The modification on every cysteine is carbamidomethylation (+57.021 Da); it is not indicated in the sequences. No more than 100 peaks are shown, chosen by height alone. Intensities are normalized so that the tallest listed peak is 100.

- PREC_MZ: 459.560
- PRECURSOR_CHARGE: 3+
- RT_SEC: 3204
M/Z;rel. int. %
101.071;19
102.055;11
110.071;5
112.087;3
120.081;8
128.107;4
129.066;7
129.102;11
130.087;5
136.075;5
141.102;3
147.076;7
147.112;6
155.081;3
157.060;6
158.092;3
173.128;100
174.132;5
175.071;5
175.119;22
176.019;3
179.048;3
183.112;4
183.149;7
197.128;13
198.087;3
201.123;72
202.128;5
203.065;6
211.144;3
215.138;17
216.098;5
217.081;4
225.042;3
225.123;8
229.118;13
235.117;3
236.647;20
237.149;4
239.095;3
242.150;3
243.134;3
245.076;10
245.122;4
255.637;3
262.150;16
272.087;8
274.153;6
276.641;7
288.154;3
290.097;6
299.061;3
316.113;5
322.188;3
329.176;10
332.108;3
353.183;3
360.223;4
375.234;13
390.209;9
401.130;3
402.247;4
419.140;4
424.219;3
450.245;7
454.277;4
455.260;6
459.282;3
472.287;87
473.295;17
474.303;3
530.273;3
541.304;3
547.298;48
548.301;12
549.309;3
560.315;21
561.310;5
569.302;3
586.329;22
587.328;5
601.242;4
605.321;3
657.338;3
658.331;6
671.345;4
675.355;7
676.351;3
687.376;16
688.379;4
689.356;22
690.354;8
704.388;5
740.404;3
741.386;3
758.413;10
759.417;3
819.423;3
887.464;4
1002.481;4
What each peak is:
- E immonium, 102.055
- R-NH3 immonium, 112.087
- internal SS-CO, 147.076
- internal SS-H2O, 157.060
- y1-NH3, 158.092
- a2, 173.128
- a2 iso1, 174.132
- internal SS, 175.071
- y1, 175.119
- b2-H2O, 183.112
- internal PI-CO, 183.149
- internal TN-H2O, 198.087
- b2, 201.123
- b2 iso1, 202.128
- internal SD, 203.065
- internal PI, 211.144
- internal TN, 216.098
- internal DE-CO, 217.081
- y4²⁺, 236.647
- y4²⁺ iso1, 237.149
- internal DE, 245.076
- y2-NH3, 245.122
- y2, 262.150
- internal SSD-H2O, 272.087
- b3, 288.154
- internal SSD, 290.097
- internal DEA, 316.113
- internal SDE, 332.108
- y3, 375.234
- internal SSDE, 419.140
- y4-H2O, 454.277
- y4-NH3, 455.260
- y4, 472.287
- y5-NH3, 569.302
- y5, 586.329
- y5 iso1, 587.328
- b6-H2O, 601.242
- y6, 687.376
- y6 iso1, 688.379
- y7-H2O, 740.404
- y7-NH3, 741.386
- y7, 758.413
- y7 iso1, 759.417
- y8, 887.464
- y9, 1002.481
Hits: {"SLSSDEATNPISR": "99%"}
Bonds covered: 11 of 12
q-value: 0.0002
Source protein: FMR1-interacting protein NUFIP2 (Nufip2, Q5F2E7)
Position in protein: 111-123
Protein's organism: Mus musculus
Measured neutral mass: 1375.658 Da
Residues whose order the peaks leave open: S1-L2

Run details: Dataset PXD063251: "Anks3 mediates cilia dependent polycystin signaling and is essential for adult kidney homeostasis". Species of origin: Mus musculus. The sample: strain: Pkd1 flox/flox; Pax8rtTA; TetOCre; material: primary kidney cell culture; extract: anti-Anks3 immunoprecipitate, 75 kDa gel band. Peptides were generated by digestion with trypsin. Analysis was carried out on Q Exactive Plus.